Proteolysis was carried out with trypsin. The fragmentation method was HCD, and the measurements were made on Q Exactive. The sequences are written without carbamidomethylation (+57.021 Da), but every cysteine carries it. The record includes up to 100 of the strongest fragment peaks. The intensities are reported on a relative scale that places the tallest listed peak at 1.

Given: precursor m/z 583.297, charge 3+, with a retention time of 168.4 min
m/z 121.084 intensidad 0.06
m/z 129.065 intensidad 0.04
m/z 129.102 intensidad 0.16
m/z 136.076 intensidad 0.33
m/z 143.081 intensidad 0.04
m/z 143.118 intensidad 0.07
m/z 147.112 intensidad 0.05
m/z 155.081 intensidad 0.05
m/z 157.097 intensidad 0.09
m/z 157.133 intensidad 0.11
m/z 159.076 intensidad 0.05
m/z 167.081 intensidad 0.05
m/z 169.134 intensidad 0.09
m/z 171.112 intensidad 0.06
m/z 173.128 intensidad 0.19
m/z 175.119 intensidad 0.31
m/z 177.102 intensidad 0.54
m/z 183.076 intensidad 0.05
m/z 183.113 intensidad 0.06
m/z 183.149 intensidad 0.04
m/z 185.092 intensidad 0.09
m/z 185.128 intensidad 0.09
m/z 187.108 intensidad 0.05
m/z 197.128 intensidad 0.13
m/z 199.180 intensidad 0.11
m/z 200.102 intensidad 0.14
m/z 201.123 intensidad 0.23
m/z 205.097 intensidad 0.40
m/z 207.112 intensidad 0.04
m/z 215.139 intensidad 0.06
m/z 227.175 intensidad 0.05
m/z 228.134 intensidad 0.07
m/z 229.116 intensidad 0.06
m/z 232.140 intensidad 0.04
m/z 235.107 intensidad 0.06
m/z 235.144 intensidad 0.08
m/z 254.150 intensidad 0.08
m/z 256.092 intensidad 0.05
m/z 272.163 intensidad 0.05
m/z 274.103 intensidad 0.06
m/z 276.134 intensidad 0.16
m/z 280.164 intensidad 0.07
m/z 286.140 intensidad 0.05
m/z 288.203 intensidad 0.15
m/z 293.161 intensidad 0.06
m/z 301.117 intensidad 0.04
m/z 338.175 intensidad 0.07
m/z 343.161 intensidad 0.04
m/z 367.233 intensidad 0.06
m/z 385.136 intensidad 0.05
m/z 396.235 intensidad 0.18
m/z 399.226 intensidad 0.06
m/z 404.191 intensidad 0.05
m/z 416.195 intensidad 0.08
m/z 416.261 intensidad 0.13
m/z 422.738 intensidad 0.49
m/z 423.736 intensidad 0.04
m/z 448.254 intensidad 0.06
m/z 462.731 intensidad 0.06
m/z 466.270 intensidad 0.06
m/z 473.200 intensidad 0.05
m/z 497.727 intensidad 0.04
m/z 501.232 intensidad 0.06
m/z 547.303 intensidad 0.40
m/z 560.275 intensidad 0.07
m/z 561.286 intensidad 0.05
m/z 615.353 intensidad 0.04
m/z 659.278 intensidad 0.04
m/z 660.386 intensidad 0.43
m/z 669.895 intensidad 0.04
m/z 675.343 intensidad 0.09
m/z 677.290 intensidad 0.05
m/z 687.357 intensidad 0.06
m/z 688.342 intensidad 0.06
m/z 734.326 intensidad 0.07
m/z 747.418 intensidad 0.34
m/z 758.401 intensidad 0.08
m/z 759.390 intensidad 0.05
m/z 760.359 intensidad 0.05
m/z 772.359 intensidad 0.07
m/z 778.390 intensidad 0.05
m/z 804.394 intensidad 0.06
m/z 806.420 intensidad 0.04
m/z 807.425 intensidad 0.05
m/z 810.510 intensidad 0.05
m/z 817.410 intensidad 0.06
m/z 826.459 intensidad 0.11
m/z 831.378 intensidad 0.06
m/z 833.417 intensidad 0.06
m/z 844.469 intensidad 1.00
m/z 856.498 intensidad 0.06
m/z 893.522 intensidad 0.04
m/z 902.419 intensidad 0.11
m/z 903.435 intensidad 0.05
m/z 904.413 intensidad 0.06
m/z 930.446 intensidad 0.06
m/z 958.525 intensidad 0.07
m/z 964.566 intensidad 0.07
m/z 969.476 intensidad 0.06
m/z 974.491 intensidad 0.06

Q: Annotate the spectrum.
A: 157.10 = internal PS-CO, 159.08 = internal GT, 167.08 = internal PS-H2O, 173.13 = internal SL-CO, 175.12 = y1, 177.10 = a2, 183.11 = internal SL-H2O, 185.09 = internal PS, 200.10 = internal AQ, 201.12 = internal SL, 205.10 = b2, 228.13 = internal LN, 229.12 = internal DL, 256.09 = internal GTD-H2O, 274.10 = internal GTD, 276.13 = b3, 288.20 = y2, 343.16 = internal DLN, 404.19 = b4, 416.26 = y3, 422.74 = y7 2+, 547.30 = y4, 659.28 = b7-H2O, 660.39 = y5, 677.29 = b7, 747.42 = y6, 772.36 = b8-H2O, 826.46 = y7-H2O, 844.47 = y7, 904.41 = b9

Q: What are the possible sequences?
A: GFAQGTDLNPSLMQIR (secure, 99%)

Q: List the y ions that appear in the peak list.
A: y1, y2, y3, y4, y5, y6 and y7.

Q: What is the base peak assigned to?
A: Peak m/z 844.469 -> y7: the last 7 residues (PSLMQIR), charge 1+.